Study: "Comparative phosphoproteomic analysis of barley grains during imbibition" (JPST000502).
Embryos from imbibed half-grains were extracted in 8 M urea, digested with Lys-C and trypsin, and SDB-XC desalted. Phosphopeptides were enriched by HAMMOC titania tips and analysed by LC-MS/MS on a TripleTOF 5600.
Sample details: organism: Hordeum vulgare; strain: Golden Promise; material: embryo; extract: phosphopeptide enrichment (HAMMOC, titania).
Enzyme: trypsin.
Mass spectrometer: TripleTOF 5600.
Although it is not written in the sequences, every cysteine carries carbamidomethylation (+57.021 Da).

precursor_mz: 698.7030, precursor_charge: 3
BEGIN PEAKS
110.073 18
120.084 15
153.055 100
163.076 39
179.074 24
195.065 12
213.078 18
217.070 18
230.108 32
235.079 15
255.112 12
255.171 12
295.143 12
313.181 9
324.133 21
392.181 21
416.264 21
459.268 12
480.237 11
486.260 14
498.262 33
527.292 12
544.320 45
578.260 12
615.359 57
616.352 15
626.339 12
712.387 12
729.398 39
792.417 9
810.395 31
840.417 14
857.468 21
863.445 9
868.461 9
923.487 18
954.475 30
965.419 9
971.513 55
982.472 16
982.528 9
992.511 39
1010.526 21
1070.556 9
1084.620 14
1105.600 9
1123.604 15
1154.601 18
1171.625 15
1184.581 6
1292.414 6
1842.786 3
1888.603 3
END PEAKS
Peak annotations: y4 (416.264); b5-H2O (480.237); y9++ (486.260); b5 (498.262); y5-NH3 (527.292); y5 (544.320); y6 (615.359); y7-NH3 (712.387); y7 (729.398); b8 (810.395); y8-NH3 (840.417); y8 (857.468); y16++ (863.445); b9 (923.487); y9-NH3 (954.475); y9 (971.513); a10 (982.528); b10-H2O (992.511); b10 (1010.526); b11-H2O (1105.600); b11 (1123.604); y11-NH3 (1154.601); y11 (1171.625)
Peptide call: IGPTEPSQLSINQNAQGLAR [near certain, 99%]
Modifications: none
Formula: C88H148N28O31
Calculated mass: 2093.0865 Da
Mass error: +0.3 ppm
Matched intensity: 52%
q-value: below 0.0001
Neutral mass: 2093.087 Da
Order not fixed by the main ion series: I1-T4, P6-Q8, G17-R20